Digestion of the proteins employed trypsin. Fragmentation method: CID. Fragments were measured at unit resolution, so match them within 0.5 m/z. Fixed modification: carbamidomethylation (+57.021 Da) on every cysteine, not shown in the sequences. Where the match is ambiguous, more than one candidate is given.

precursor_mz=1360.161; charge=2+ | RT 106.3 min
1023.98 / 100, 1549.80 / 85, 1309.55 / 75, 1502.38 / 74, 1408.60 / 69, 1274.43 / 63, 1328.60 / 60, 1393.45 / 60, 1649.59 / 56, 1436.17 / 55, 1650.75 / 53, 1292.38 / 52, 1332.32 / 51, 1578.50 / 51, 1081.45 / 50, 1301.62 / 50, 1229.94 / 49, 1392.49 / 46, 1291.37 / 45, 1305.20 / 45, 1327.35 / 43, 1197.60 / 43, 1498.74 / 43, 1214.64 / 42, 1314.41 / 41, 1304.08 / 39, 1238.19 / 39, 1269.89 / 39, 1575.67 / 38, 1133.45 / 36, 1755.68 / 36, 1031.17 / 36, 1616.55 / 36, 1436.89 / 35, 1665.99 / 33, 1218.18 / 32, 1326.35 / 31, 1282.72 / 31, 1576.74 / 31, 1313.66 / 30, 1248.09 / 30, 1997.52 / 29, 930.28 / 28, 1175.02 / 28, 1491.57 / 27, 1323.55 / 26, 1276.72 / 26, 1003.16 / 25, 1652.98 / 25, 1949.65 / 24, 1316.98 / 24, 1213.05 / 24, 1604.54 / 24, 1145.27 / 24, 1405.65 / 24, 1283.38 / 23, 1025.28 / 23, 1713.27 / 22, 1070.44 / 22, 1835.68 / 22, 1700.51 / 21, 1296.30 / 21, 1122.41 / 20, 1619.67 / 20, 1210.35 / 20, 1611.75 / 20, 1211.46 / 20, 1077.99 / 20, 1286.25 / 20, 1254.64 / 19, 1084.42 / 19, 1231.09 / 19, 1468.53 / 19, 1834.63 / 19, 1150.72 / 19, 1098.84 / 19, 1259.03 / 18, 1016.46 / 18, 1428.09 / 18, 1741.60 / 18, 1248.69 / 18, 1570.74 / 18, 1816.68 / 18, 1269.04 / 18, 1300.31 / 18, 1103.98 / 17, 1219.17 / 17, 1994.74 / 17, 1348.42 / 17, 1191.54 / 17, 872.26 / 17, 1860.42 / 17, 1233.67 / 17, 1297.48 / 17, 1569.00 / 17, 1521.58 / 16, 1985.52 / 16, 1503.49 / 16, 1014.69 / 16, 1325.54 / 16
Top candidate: IMTLVDPN(deam)GQGTVTFQSFIDFMTR
Estimated probability: 80%
Other contenders: IMTLVDPNGQ(deam)GTVTFQSFIDFMTR [10%]
The fragments leave the site open.
Peak labels, taking the likeliest candidate:
ion	m/z
y8	1016.46
y18 2+	1023.98
b10	1070.44
y19 2+	1081.45
b12-H2O	1210.35
y22 2+	1238.19
y10	1291.37
b13	1327.35
y11	1392.49
y12	1491.57
b15	1575.67
b15 iso1	1576.74
y14	1649.59
y14 iso1	1650.75
y16-H2O	1816.68
y16	1834.63
y16 iso1	1835.68
y17	1949.65